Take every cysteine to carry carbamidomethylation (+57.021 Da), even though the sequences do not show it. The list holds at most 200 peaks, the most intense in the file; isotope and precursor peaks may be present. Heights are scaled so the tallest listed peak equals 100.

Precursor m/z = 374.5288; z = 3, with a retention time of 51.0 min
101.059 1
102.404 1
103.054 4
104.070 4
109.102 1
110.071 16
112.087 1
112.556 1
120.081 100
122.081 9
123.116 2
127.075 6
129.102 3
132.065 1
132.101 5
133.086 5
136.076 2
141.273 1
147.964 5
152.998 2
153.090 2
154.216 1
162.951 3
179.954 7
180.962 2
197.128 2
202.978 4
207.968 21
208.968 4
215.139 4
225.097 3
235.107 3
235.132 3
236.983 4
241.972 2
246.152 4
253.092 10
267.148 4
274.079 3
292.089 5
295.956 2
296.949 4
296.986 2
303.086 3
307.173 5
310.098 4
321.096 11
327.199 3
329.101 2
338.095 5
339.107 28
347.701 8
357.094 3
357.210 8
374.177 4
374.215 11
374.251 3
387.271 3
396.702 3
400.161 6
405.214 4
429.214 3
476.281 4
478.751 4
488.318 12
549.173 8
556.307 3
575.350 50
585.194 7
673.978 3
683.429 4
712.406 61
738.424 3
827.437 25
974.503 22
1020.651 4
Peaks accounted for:
- immonium H, 110.071
- immonium R-NH3, 112.087
- immonium F, 120.081
- int. HS, 225.097
- int. DH, 253.092
- a(2), 267.148
- y(6)-H2O++, 347.701
- y(3), 387.271
- int. FDH, 400.161
- y(7)-H2O++, 405.214
- y(8)-H2O++, 478.751
- y(4), 488.318
- y(5), 575.350
- y(6), 712.406
- y(7), 827.437
- y(8), 974.503
Best hit: FFDHSTRIV, secure
Modifications: none | Formula: C52H76N14O14 | Calculated mass: 1120.5665 Da | Backbone bonds with an ion: 6 of 8 | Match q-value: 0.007 | From protein: Cytoplasmic dynein 1 intermediate chain 2 (DYNC1I2, Q13409) | Location: 225-233 | Taxon: Homo sapiens | Observed mass: 1120.565 Da | Stretches of unproven order: R7-V9

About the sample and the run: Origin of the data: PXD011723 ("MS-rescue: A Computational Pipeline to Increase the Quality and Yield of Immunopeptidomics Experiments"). The material is from Homo sapiens. These peptides were analyzed without prior protease digestion. Acquisition instrument: Orbitrap Fusion Lumos.